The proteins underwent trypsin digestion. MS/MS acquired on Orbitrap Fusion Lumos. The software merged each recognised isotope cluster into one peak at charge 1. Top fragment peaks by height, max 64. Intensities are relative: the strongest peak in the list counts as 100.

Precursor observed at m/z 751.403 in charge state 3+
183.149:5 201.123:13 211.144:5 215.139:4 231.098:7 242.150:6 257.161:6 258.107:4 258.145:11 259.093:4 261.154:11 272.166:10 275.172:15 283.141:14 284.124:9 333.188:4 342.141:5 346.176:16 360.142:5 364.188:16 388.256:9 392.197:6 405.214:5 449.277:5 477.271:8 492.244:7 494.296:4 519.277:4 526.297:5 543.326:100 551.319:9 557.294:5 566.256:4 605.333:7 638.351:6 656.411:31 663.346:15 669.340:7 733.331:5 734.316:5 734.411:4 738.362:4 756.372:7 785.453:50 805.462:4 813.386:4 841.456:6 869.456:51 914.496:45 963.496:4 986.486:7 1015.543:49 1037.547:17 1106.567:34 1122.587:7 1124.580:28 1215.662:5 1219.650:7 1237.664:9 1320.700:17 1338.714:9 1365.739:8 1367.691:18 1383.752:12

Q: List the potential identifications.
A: SIAM[Oxidation]LSHIPASLTEELPLASR
Match confidence: almost certain, 98%
Other candidates: -

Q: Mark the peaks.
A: [(333.188, "y(3)"), (543.326, "y(5)"), (656.411, "y(6)"), (785.453, "y(7)"), (914.496, "y(8)"), (1015.543, "y(9)"), (1215.662, "y(11)"), (1383.752, "y(13)"), (201.123, "b(2)"), (756.372, "b(7)"), (869.456, "b(8)"), (1037.547, "b(10)"), (519.277, "b(10)^2"), (1124.580, "b(11)"), (1237.664, "b(12)"), (1338.714, "b(13)"), (526.297, "y(5)-NH3"), (1365.739, "y(13)-H2O"), (738.362, "b(7)-H2O"), (805.462, "b(8)-CH4SO"), (1106.567, "b(11)-H2O"), (1219.650, "b(12)-H2O"), (1320.700, "b(13)-H2O"), (841.456, "a(8)"), (183.149, "internal-IP-CO"), (211.144, "internal-IP"), (215.139, "internal-LT"), (231.098, "internal-TE"), (259.093, "internal-EE"), (360.142, "internal-TEE")]

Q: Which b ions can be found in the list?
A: b2, b7, b8, b10, b11, b12 and b13.